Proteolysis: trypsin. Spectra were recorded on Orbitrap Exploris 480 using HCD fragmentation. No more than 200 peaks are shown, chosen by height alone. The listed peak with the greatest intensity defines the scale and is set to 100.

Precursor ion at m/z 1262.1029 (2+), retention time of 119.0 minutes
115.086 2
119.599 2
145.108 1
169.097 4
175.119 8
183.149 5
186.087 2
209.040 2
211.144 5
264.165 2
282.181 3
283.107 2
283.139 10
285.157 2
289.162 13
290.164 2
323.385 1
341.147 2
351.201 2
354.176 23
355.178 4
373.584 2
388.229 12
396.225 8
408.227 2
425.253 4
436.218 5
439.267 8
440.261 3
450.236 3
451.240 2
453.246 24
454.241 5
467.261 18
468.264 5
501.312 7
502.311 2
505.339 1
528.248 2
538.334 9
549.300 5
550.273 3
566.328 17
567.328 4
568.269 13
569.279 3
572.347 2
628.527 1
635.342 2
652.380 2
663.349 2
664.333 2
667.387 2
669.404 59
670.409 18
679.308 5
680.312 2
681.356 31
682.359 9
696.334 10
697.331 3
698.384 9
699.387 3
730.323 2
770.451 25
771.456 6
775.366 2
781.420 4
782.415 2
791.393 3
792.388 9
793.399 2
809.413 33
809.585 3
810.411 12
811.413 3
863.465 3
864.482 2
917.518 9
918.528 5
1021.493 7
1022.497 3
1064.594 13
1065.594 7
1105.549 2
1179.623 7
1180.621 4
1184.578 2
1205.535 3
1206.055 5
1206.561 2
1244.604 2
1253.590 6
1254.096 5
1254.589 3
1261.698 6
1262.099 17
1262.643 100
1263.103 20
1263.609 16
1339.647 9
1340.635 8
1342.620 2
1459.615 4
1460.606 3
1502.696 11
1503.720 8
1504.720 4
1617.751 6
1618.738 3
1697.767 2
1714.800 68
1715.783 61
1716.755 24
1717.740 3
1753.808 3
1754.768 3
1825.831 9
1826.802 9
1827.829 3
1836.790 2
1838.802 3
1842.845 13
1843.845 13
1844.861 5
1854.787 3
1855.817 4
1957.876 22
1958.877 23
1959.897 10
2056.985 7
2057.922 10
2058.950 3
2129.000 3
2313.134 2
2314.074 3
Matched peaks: 169.10 [PA internal], 175.12 [y1], 183.15 [a2], 186.09 [AN internal], 211.14 [b2], 282.18 [b3], 283.14 [PAN internal], 285.16 [NAV internal], 289.16 [y2], 290.16 [y2 iso1], 341.15 [DQP internal], 354.18 [PANA internal], 355.18 [PANA internal iso1], 388.23 [y3], 396.23 [b4], 439.27 [a5], 450.24 [b5-NH3], 451.24 [b5-NH3 iso1], 453.25 [PANAV internal], 467.26 [b5], 468.26 [b5 iso1], 501.31 [y4], 502.31 [y4 iso1], 538.33 [a6], 549.30 [b6-NH3], 566.33 [b6], 567.33 [b6 iso1], 568.27 [PANAVD internal], 572.35 [y5], 652.38 [y6-NH3], 663.35 [b7-H2O], 664.33 [b7-NH3], 669.40 [y6], 670.41 [y6 iso1], 681.36 [b7], 682.36 [b7 iso1], 770.45 [y7], 771.46 [y7 iso1], 781.42 [a8], 792.39 [b8-NH3], 793.40 [b8-NH3 iso1], 809.41 [b8], 810.41 [b8 iso1], 811.41 [b8 iso2], 917.52 [y8], 918.53 [y8 iso1], 1021.49 [b10], 1022.50 [b10 iso1], 1064.59 [y9], 1065.59 [y9 iso1], 1179.62 [y10], 1180.62 [y10 iso1], 1253.59 [prec-NH3²⁺], 1254.10 [prec-NH3²⁺ iso1], 1254.59 [prec-NH3²⁺ iso2], 1262.10 [prec²⁺], 1339.65 [y11], 1459.62 [b13], 1460.61 [b13 iso1], 1502.70 [y12], 1697.77 [y14-NH3], 1714.80 [y14], 1825.83 [y15-NH3], 1826.80 [a16], 1836.79 [b16-H2O], 1842.85 [y15], 1843.85 [y15 iso1], 1844.86 [y15 iso2], 1854.79 [b16], 1957.88 [y16], 1958.88 [y16 iso1], 1959.90 [y16 iso2]
Best hit: IPANAVDQPDYC[+57.0215]DFFTPALVNR 99%
PTMs: carbamidomethylation on C12; Error: +0.5 ppm; Intensity explained: 64%; Cleavages seen: 19 of 21; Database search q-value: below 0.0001